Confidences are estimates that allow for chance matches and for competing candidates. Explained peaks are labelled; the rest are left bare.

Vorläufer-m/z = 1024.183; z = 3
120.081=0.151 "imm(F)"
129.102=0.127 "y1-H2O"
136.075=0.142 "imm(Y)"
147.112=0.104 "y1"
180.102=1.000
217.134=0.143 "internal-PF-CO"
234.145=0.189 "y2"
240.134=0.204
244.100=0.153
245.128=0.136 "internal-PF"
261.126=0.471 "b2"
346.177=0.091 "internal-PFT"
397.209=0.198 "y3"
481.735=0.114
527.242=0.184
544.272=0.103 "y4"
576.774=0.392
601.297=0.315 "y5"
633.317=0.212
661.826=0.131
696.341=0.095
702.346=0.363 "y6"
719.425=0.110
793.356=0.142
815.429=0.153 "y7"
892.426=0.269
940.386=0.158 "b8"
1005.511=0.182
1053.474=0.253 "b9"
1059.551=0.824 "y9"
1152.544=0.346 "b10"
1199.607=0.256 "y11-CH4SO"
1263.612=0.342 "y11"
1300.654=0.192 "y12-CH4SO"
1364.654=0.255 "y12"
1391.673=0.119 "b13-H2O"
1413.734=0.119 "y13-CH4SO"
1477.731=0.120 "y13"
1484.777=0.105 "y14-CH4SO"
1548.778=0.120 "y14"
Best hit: IM(+15.99)PFTSSC(+57.02)LVIGSLALTGM(+15.99)PFLTGFYSK
Confidence: almost certain, 99%
Formula: C141H220N30O40S3; Monoisotopic mass: 3069.5265 Da; Intensity explained: 65%; Cleavages seen: 16 of 27; Residues whose order the peaks leave open: I1-M2, P3-C8, I11-L14, G18-M19, P20-F21

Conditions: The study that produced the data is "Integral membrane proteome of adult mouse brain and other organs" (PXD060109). Material from Mus musculus was analysed. Sample details: genotype: wild type; material: heart; extract: integral membrane fraction (carbonate-extracted); time: adult. Peptides were produced with trypsin as the protease.